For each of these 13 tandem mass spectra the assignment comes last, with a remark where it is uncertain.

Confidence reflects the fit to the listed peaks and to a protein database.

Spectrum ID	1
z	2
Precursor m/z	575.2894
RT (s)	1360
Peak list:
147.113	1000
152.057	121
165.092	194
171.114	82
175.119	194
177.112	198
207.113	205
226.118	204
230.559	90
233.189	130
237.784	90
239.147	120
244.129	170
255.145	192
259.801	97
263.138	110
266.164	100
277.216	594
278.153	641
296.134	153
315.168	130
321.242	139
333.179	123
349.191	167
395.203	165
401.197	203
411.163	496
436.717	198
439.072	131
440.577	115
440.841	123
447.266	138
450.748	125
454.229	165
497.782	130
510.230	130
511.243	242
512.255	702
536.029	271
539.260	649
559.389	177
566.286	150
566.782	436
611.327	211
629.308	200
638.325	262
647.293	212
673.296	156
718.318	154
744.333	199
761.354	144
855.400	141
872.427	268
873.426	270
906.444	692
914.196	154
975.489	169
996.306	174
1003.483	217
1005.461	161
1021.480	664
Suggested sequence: KDTGHVYAMK, 0.99
Calculated mass: 1148.5648 Da | Share of listed intensity explained: 57% | Protein: Serine/threonine-protein kinase 38 (STK38, Q15208) | Order not shown by the fragments: T3-H5
Assignments: 147.11: y_1+, 278.15: y_2+, 349.19: y_3+, 512.26: y_4+, 611.33: y_5+, 906.44: y_8+, 1021.48: y_9+, 511.24: y_9++, 244.13: b_2+, 539.26: b_5+, 638.33: b_6+, 401.20: b_7++, 872.43: b_8+, 436.72: b_8++, 226.12: b_2-H2O+, 855.40: b_8-NH3+, 566.29: precursor-H2O++, 566.78: precursor-NH3++, 263.14: VY internal, 296.13: TGH internal, 395.20: TGHV internal, 411.16: DTGH internal, 873.43: b_8+ isotope

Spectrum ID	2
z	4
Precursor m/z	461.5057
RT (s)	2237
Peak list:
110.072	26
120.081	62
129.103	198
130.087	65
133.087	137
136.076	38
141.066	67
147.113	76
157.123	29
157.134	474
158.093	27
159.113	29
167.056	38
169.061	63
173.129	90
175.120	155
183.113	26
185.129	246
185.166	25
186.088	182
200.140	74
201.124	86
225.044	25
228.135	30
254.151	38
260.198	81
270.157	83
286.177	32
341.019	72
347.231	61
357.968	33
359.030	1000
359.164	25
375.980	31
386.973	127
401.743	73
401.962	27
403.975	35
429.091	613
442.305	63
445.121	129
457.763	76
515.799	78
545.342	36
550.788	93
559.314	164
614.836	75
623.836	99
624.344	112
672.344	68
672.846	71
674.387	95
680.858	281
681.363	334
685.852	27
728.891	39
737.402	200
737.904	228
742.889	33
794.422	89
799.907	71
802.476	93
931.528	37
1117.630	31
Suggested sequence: ALANLNESVEKEELKR, 0.99
Calculated mass: 1841.9847 Da | Share of listed intensity explained: 44% | Protein: Protein tyrosine phosphatase domain-containing protein 1 (PTPDC1, A2A3K4) | Order not shown by the fragments: A1-L2, E13-K15
Assignments: 175.12: y_1+, 545.34: y_4+, 674.39: y_5+, 802.48: y_6+, 401.74: y_6++, 931.53: y_7+, 515.80: y_8++, 1117.63: y_9+, 559.31: y_9++, 623.84: y_10++, 680.86: y_11++, 737.40: y_12++, 794.42: y_13++, 185.13: b_2+, 158.09: y_1-NH3+, 200.14: y_3-NH3++, 614.84: y_10-H2O++, 672.34: y_11-NH3++, 728.89: y_12-NH3++, 157.13: a_2+, 624.34: y_10++ isotope, 672.85: y_11-NH3++ isotope, 681.36: y_11++ isotope, 737.90: y_12++ isotope

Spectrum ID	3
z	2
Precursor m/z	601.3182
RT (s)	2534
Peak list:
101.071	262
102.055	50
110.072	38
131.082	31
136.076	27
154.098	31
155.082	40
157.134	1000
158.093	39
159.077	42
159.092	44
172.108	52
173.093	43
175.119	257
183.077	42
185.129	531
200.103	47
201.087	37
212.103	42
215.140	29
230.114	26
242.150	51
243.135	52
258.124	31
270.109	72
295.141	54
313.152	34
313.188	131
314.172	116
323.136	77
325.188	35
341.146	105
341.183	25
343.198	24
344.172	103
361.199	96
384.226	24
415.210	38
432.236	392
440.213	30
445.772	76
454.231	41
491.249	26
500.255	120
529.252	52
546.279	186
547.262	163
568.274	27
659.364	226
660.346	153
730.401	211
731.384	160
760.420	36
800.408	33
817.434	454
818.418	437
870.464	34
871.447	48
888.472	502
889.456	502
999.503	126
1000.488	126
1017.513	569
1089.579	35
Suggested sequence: ALQASALN[Deamidated]AWR, 0.75; or ALQ[Deamidated]ASALNAWR, 0.25
The fragments leave the site open.
Protein: Fructose-bisphosphate aldolase C (ALDOC, P09972)
Assignments for the leading candidate: 175.12: y_1+, 361.20: y_2+, 432.24: y_3+, 547.26: y_4+, 660.35: y_5+, 731.38: y_6+, 818.42: y_7+, 889.46: y_8+, 1017.51: y_9+, 185.13: b_2+, 313.19: b_3+, 384.23: b_4+, 158.09: y_1-NH3+, 344.17: y_2-NH3+, 415.21: y_3-NH3+, 529.25: y_4-H2O+, 800.41: y_7-H2O+, 871.45: y_8-H2O+, 999.50: y_9-H2O+, 1000.49: y_9-NH3+, 500.26: y_9-H2O++, 454.23: b_5-NH3+, 157.13: a_2+, 131.08: AS-CO internal, 159.08: AS internal, 172.11: QA-CO internal, 200.10: QA internal, 212.10: ASA-H2O internal, 230.11: ASA internal, 242.15: LQ internal, 258.12: AW internal, 343.20: ASAL internal, 101.07: immonium Q, 159.09: immonium W

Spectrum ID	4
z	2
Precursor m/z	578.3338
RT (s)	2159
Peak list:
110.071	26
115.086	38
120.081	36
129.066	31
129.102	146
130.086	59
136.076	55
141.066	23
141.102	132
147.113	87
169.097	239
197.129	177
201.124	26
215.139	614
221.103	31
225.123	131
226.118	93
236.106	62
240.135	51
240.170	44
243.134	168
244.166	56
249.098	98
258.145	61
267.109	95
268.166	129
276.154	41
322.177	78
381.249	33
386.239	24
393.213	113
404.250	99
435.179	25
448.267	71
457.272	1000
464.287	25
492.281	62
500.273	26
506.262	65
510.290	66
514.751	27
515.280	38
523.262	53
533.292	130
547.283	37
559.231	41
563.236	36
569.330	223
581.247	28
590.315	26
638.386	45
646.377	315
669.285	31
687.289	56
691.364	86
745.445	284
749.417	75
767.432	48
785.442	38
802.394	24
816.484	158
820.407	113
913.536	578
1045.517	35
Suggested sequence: ELPAVLEKEK, 0.99
Calculated mass: 1154.6547 Da | Share of listed intensity explained: 74% | Protein: Ribitol-5-phosphate xylosyltransferase 1 (RXYLT1, Q9Y2B1) | Order not shown by the fragments: E1-L2
Assignments: 147.11: y_1+, 276.15: y_2+, 404.25: y_3+, 533.29: y_4+, 646.38: y_5+, 745.45: y_6+, 816.48: y_7+, 913.54: y_8+, 457.27: y_8++, 243.13: b_2+, 510.29: b_5+, 129.10: y_1-H2O+, 130.09: y_1-NH3+, 258.15: y_2-H2O+, 386.24: y_3-H2O+, 515.28: y_4-H2O+, 448.27: y_8-H2O++, 225.12: b_2-H2O+, 322.18: b_3-H2O+, 393.21: b_4-H2O+, 492.28: b_5-H2O+, 215.14: a_2+, 569.33: precursor-H2O++, 141.10: PA-CO internal, 169.10: PA internal, 268.17: PAV internal, 381.25: LPAV internal, 500.27: LEKE internal, 638.39: PAVLEK internal

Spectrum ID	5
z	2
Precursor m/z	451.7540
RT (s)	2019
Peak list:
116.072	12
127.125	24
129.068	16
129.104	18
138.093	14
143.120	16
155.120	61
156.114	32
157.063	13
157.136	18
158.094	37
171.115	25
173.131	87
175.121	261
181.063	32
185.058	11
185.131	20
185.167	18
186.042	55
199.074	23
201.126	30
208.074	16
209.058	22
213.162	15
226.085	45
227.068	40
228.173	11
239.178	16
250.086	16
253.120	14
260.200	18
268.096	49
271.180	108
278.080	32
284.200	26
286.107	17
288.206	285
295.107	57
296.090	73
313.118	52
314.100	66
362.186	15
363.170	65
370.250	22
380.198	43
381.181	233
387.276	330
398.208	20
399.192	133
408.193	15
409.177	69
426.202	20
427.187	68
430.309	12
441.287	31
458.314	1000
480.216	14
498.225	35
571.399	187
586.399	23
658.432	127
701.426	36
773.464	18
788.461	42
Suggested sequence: EN[Deamidated]SIAVLR, 0.98
Calculated mass: 901.4869 Da | Share of listed intensity explained: 66% | Protein: Visual system homeobox 2 (VSX2, P58304) | Order not shown by the fragments: none
Assignments: 175.12: y_1+, 288.21: y_2+, 387.28: y_3+, 458.31: y_4+, 571.40: y_5+, 658.43: y_6+, 773.46: y_7+, 158.09: y_1-NH3+, 271.18: y_2-NH3+, 370.25: y_3-NH3+, 441.29: y_4-NH3+, 227.07: b_2-H2O+, 314.10: b_3-H2O+, 427.19: b_4-H2O+, 498.23: b_5-H2O+, 143.12: AV-CO internal, 157.14: IA-CO internal, 171.12: AV internal, 173.13: SI-CO internal, 185.13: IA internal, 185.17: VL-CO internal, 201.13: SI internal, 213.16: VL internal, 284.20: IAV internal

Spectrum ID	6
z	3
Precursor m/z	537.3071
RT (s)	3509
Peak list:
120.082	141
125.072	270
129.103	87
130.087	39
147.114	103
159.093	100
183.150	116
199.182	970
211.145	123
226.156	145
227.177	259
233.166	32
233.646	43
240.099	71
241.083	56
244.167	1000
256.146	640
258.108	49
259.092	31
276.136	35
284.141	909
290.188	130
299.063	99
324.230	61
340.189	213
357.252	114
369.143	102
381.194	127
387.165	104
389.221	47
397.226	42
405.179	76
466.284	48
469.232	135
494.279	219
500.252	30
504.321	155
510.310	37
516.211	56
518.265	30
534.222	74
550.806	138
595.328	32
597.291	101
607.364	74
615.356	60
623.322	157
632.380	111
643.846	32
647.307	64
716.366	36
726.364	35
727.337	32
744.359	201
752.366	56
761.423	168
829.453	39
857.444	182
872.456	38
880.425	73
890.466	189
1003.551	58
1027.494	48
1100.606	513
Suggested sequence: LIPWPLEEQFIPK, 0.99
Calculated mass: 1608.8916 Da | Share of listed intensity explained: 86% | Protein: WD repeat and SOCS box-containing protein 2 (WSB2, Q9NYS7) | Order not shown by the fragments: none
Assignments: 147.11: y_1+, 244.17: y_2+, 357.25: y_3+, 504.32: y_4+, 632.38: y_5+, 761.42: y_6+, 890.47: y_7+, 1003.55: y_8+, 1100.61: y_9+, 550.81: y_9++, 643.85: y_10++, 227.18: b_2+, 324.23: b_3+, 510.31: b_4+, 607.36: b_5+, 129.10: y_1-H2O+, 130.09: y_1-NH3+, 226.16: y_2-H2O+, 615.36: y_5-NH3+, 872.46: y_7-H2O+, 199.18: a_2+, 183.15: IP-CO internal, 211.15: IP internal, 240.10: EQ-H2O internal, 241.08: EE-H2O internal, 256.15: PW-CO internal, 258.11: EQ internal, 259.09: EE internal, 276.14: QF internal, 284.14: PW internal, 340.19: PLE internal, 381.19: PWP internal, 387.17: EQF-H2O internal, 389.22: QFI internal, 397.23: IPW internal, 405.18: EQF internal, 469.23: PLEE internal, 494.28: IPWP internal, 518.27: EQFI internal, 534.22: EEQF internal, 597.29: PLEEQ internal, 623.32: PWPLE internal, 744.36: PLEEQF internal, 752.37: PWPLEE internal, 120.08: immonium F, 159.09: immonium W

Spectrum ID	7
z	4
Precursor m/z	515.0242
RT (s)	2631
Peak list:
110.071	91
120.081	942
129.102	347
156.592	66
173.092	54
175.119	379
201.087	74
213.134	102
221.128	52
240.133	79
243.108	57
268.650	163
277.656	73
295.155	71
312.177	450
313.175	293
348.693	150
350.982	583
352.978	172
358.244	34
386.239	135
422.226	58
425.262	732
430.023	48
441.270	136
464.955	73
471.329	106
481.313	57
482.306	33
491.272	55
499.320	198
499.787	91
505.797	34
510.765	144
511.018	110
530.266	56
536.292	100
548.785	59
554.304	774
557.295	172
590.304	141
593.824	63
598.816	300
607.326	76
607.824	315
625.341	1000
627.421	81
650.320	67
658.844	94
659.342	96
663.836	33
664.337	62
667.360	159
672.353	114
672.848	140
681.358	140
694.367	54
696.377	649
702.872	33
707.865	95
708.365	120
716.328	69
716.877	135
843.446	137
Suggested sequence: KGSILKNQEDTFAAELHR, 0.99
Calculated mass: 2056.0702 Da | Share of listed intensity explained: 79% | Protein: Gamma-tubulin complex component 4 (TUBGCP4, Q9UGJ1) | Order not shown by the fragments: K1-I4, N7-E9
Assignments: 175.12: y_1+, 312.18: y_2+, 156.59: y_2++, 425.26: y_3+, 213.13: y_3++, 554.30: y_4+, 277.66: y_4++, 625.34: y_5+, 313.18: y_5++, 696.38: y_6+, 348.69: y_6++, 843.45: y_7+, 422.23: y_7++, 530.27: y_9++, 386.24: b_4+, 499.32: b_5+, 627.42: b_6+, 499.79: b_9++, 557.30: b_10++, 607.82: b_11++, 681.36: b_12++, 716.88: b_13++, 295.16: y_2-NH3+, 536.29: y_4-H2O+, 268.65: y_4-H2O++, 607.33: y_5-H2O+, 481.31: b_5-H2O+, 491.27: b_9-NH3++, 548.79: b_10-NH3++, 598.82: b_11-H2O++, 672.35: b_12-H2O++, 672.85: b_12-NH3++, 707.87: b_13-H2O++, 708.37: b_13-NH3++, 358.24: a_4+, 471.33: a_5+, 510.77: precursor-NH3++++, 173.09: AE-CO internal, 201.09: AE internal, 243.11: NQ internal, 110.07: immonium H, 120.08: immonium F, 511.02: precursor-NH3++++ isotope

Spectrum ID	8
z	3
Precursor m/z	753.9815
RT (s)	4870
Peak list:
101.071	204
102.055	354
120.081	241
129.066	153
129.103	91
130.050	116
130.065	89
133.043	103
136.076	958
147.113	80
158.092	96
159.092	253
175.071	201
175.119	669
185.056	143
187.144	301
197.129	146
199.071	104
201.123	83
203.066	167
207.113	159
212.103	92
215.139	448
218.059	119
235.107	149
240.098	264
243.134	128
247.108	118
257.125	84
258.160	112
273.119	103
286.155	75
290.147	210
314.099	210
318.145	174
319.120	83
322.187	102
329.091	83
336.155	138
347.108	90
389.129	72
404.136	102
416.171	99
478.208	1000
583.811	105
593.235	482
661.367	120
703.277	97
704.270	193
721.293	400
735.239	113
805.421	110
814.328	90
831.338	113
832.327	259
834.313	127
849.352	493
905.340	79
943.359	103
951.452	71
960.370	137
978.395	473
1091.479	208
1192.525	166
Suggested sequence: DSEGC[Carbamidomethyl]WVAYTLEQQDGMDR, 0.99
Calculated mass: 2258.9208 Da | Share of listed intensity explained: 80% | Protein: Integrin beta-2 (ITGB2, P05107) | Order not shown by the fragments: D1-S2, E3-G4, C5-W6, G16-M17
Assignments: 175.12: y_1+, 290.15: y_2+, 478.21: y_4+, 593.24: y_5+, 721.29: y_6+, 849.35: y_7+, 978.40: y_8+, 1091.48: y_9+, 1192.53: y_10+, 203.07: b_2+, 389.13: b_4+, 735.24: b_6+, 834.31: b_7+, 905.34: b_8+, 158.09: y_1-NH3+, 273.12: y_2-NH3+, 703.28: y_6-H2O+, 704.27: y_6-NH3+, 831.34: y_7-H2O+, 832.33: y_7-NH3+, 416.17: y_7-H2O++, 185.06: b_2-H2O+, 314.10: b_3-H2O+, 175.07: a_2+, 187.14: TL-CO internal, 197.13: TL-H2O internal, 207.11: AY-CO internal, 215.14: TL internal, 218.06: GC[Carbamidomethyl] internal, 235.11: AY internal, 243.13: LE internal, 257.13: QQ internal, 258.16: WV-CO internal, 286.16: WV internal, 318.15: AYT-H2O internal, 336.16: AYT internal, 404.14: GC[Carbamidomethyl]W internal, 101.07: immonium Q, 102.06: immonium E, 133.04: immonium C(cam), 136.08: immonium Y, 159.09: immonium W

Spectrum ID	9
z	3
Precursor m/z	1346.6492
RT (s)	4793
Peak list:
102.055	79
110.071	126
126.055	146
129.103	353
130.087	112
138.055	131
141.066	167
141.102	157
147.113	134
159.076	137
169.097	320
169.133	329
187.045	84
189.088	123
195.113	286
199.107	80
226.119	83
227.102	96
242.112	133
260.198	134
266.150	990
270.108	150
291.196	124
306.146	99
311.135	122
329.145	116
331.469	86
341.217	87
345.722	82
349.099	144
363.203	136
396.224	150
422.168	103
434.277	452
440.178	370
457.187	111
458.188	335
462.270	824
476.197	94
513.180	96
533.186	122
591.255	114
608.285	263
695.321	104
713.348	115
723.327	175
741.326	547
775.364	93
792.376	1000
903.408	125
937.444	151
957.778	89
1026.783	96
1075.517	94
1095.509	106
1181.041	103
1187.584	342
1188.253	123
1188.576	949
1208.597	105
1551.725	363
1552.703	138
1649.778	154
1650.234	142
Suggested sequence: STGTEPPAPVPYQNYYDREVTPLTSSPGIQPSC[Carbamidomethyl]GMIK, 0.60; or none of these, 0.40
Assignments: 147.11: y_1+, 260.20: y_2+, 608.29: y_5+, 695.32: y_6+, 792.38: y_7+, 1187.58: y_11+, 189.09: b_2+, 476.20: b_5+, 129.10: y_1-H2O+, 130.09: y_1-NH3+, 591.26: y_5-NH3+, 903.41: y_8-NH3+, 329.15: b_4-H2O+, 458.19: b_5-H2O+, 723.33: b_8-H2O+, 242.11: SPG internal, 266.15: PPA internal, 349.10: C[Carbamidomethyl]GM internal, 363.20: PPAP internal, 396.22: PGIQ internal, 462.27: PPAPV internal, 533.19: PSC[Carbamidomethyl]GM internal, 102.06: immonium E

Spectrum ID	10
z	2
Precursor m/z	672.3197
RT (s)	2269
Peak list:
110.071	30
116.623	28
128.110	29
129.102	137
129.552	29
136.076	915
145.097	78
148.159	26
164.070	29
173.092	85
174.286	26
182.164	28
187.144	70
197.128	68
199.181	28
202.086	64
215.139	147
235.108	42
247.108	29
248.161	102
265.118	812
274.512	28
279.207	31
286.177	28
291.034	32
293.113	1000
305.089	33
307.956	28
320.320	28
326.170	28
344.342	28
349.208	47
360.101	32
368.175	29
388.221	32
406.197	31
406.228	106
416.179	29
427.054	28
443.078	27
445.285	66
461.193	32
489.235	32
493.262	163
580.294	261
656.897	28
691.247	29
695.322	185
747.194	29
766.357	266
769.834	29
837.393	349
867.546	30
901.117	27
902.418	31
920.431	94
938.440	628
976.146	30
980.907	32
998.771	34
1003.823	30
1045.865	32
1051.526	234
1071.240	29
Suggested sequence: YEITAAN[Deamidated]SSGTTK, 0.99
Calculated mass: 1342.6252 Da | Share of listed intensity explained: 82% | Protein: Titin (TTN, Q8WZ42) | Order not shown by the fragments: Y1-E2, T12-K13
Assignments: 248.16: y_2+, 349.21: y_3+, 406.23: y_4+, 493.26: y_5+, 580.29: y_6+, 695.32: y_7+, 766.36: y_8+, 837.39: y_9+, 938.44: y_10+, 1051.53: y_11+, 293.11: b_2+, 406.20: b_3+, 129.10: y_1-H2O+, 388.22: y_4-H2O+, 920.43: y_10-H2O+, 489.24: b_4-H2O+, 265.12: a_2+, 145.10: TA-CO internal, 173.09: TA internal, 187.14: IT-CO internal, 197.13: IT-H2O internal, 215.14: IT internal, 286.18: ITA internal, 136.08: immonium Y

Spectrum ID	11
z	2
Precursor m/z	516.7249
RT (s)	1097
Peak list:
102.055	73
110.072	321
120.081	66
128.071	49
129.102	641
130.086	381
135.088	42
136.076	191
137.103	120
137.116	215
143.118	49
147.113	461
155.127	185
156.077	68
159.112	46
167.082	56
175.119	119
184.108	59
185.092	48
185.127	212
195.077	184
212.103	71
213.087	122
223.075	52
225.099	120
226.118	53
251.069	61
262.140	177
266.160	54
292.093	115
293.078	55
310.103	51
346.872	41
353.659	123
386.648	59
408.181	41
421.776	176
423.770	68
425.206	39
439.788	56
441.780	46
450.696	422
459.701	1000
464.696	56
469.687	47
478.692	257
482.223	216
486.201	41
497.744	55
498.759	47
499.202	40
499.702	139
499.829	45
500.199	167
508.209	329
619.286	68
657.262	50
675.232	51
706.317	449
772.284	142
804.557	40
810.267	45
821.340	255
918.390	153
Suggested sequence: NPDSHGYDK, 0.99
Calculated mass: 1031.4308 Da | Share of listed intensity explained: 64% | Protein: NADH dehydrogenase [ubiquinone] 1 beta subcomplex subunit 11, mitochondrial (NDUFB11, Q9NX14) | Order not shown by the fragments: none
Assignments: 147.11: y_1+, 262.14: y_2+, 425.21: y_3+, 482.22: y_4+, 619.29: y_5+, 706.32: y_6+, 353.66: y_6++, 821.34: y_7+, 918.39: y_8+, 459.70: y_8++, 212.10: b_2+, 129.10: y_1-H2O+, 130.09: y_1-NH3+, 408.18: y_3-NH3+, 450.70: y_8-H2O++, 195.08: b_2-NH3+, 310.10: b_3-NH3+, 184.11: a_2+, 508.21: precursor-NH3++, 185.09: PD-CO internal, 213.09: PD internal, 225.10: SH internal, 657.26: PDSHGY internal, 110.07: immonium H, 136.08: immonium Y

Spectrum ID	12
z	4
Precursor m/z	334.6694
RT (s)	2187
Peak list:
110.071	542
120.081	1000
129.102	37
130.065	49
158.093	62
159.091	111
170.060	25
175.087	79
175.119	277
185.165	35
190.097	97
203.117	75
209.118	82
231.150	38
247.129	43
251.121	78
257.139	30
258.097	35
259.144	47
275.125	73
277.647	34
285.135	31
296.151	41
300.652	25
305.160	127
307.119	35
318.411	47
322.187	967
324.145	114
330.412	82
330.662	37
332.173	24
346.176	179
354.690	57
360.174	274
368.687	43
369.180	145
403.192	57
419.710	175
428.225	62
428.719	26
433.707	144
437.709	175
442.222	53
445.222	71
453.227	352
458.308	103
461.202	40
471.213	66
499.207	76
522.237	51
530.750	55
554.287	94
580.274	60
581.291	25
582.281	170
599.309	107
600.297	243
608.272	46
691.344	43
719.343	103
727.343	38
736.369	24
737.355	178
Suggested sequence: KFWHHFMFR, 0.99
Calculated mass: 1334.6495 Da | Share of listed intensity explained: 78% | Protein: Cerberus (CER1, O95813) | Order not shown by the fragments: none
Assignments: 175.12: y_1+, 322.19: y_2+, 453.23: y_3+, 600.30: y_4+, 300.65: y_4++, 737.36: y_5+, 369.18: y_5++, 437.71: y_6++, 530.75: y_7++, 403.19: y_8+++, 599.31: b_4+, 736.37: b_5+, 368.69: b_5++, 442.22: b_6++, 158.09: y_1-NH3+, 305.16: y_2-NH3+, 522.24: y_7-NH3++, 259.14: b_2-NH3+, 445.22: b_3-NH3+, 582.28: b_4-NH3+, 719.34: b_5-NH3+, 360.17: b_5-NH3++, 433.71: b_6-NH3++, 330.41: precursor-NH3++++, 247.13: HH-CO internal, 257.14: HF-CO internal, 275.13: HH internal, 285.14: HF internal, 296.15: WH-CO internal, 324.15: WH internal, 461.20: WHH internal, 471.21: FWH internal, 608.27: FWHH internal, 110.07: immonium H, 120.08: immonium F, 159.09: immonium W, 330.66: precursor-NH3++++ isotope

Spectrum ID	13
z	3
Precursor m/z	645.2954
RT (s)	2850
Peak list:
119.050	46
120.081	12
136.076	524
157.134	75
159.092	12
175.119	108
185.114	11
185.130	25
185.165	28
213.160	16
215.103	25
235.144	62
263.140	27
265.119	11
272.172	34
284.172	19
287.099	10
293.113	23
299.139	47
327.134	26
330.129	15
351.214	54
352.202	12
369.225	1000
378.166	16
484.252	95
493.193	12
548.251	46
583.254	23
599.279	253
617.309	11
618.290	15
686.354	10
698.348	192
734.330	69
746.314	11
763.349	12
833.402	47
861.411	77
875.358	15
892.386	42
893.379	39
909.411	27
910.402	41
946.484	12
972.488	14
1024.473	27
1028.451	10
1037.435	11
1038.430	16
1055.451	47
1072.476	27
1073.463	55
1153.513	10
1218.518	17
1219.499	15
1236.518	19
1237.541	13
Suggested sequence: ALGNN[Deamidated]FYEYYVDDPPR, 0.45; or ALGN[Deamidated]NFYEYYVDDPPR, 0.40; or ALGNNFYEYYVDDPPR via the M+1 peak, 0.05
Protein: GTP cyclohydrolase 1 feedback regulatory protein (GCHFR, P30047)
Assignments for the leading candidate: 175.12: y_1+, 272.17: y_2+, 369.23: y_3+, 185.11: y_3++, 484.25: y_4+, 599.28: y_5+, 698.35: y_6+, 861.41: y_7+, 1024.47: y_8+, 1153.51: y_9+, 185.13: b_2+, 618.29: b_6+, 910.40: b_8+, 1073.46: b_9+, 1236.52: b_10+, 351.21: y_3-H2O+, 352.20: y_3-NH3+, 763.35: b_7-H2O+, 892.39: b_8-H2O+, 893.38: b_8-NH3+, 1055.45: b_9-H2O+, 1218.52: b_10-H2O+, 1219.50: b_10-NH3+, 157.13: a_2+, 215.10: VD internal, 235.14: YV-CO internal, 263.14: YV internal, 265.12: YE-CO internal, 287.10: GNN[Deamidated] internal, 293.11: YE internal, 299.14: YY-CO internal, 327.13: YY internal, 330.13: VDD internal, 378.17: YVD internal, 493.19: YVDD internal, 120.08: immonium F, 136.08: immonium Y

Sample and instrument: Origin (species): Homo sapiens. Digestion: trypsin. Fragmentation was done with HCD.